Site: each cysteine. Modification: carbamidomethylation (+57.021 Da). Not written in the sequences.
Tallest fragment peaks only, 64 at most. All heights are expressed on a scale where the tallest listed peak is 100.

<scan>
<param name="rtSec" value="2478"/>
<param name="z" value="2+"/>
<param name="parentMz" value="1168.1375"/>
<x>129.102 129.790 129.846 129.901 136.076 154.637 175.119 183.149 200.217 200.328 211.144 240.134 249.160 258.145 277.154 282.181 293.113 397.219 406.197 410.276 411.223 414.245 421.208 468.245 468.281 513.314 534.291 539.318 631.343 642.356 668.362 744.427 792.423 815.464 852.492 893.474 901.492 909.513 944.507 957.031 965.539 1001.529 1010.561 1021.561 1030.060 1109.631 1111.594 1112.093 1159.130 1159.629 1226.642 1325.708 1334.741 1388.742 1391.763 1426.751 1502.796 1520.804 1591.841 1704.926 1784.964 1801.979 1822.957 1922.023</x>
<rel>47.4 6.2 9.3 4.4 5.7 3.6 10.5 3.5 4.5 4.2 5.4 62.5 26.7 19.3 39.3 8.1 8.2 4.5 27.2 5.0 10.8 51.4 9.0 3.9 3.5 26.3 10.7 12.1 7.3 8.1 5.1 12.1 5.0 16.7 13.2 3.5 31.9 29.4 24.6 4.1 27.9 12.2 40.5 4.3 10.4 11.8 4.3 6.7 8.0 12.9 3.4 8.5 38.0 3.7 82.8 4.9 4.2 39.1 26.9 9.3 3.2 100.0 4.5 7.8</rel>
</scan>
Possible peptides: {"IYEKPLAEGPQVTGPIEVPAAR": "confident"}
Calculated mass: 2334.2583 Da
Error: +0.9 ppm
Matched intensity: 89%
Backbone bonds with an ion: 17 of 21
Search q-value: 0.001
Source protein: Cysteine-rich protein 2 (CRIP2, P52943)
Residues: 76-97
Organism: Homo sapiens
Measured neutral mass: 2334.260 Da
Termini: one end was not made by the enzyme
Order not fixed by the main ion series: P10-Q11, P15-I16, P19-A21
Fragment ions:
* 175.119 = y1
* 414.245 = y4
* 513.314 = y5
* 642.356 = y6
* 852.492 = y8
* 909.513 = y9
* 1010.561 = y10
* 1109.631 = y11
* 1334.741 = y13
* 1391.763 = y14
* 1520.804 = y15
* 1591.841 = y16
* 1704.926 = y17
* 1801.979 = y18
* 901.492 = y18^2
* 965.539 = y19^2
* 1030.060 = y20^2
* 1111.594 = y21^2
* 277.154 = b2
* 406.197 = b3
* 534.291 = b4
* 631.343 = b5
* 744.427 = b6
* 815.464 = b7
* 944.507 = b8
* 1001.529 = b9
* 1226.642 = b11
* 1325.708 = b12
* 1426.751 = b13
* 1822.957 = b17
* 1922.023 = b18
* 397.219 = y4-NH3
* 1502.796 = y15-H2O
* 1784.964 = y18-NH3
* 957.031 = y19-NH3^2
* 249.160 = a2
* 1159.130 = prec-H2O^2
* 1159.629 = prec-NH3^2
* 183.149 = int PL-CO
* 211.144 = int PL
* 240.134 = int PAA
* 258.145 = int EK
* 282.181 = int PLA
* 293.113 = int YE
* 410.276 = int KPLA
* 411.223 = int PLAE
* 421.208 = int YEK
* 468.245 = int PLAEG
* 468.281 = int EKPL
* 136.076 = Y immonium
* 1112.093 = y21^2 isotope

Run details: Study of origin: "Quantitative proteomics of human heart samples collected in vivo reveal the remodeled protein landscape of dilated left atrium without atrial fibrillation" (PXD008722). Sampled organism(s): Homo sapiens. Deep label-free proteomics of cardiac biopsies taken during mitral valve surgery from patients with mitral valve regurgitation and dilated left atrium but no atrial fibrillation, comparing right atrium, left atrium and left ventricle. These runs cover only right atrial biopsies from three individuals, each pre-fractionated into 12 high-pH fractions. Conditions of this sample: material: right atrium biopsy; clinical group: mitral valve regurgitation; fraction: 6. Proteins were subjected to digestion with trypsin. Acquired on Q Exactive with HCD.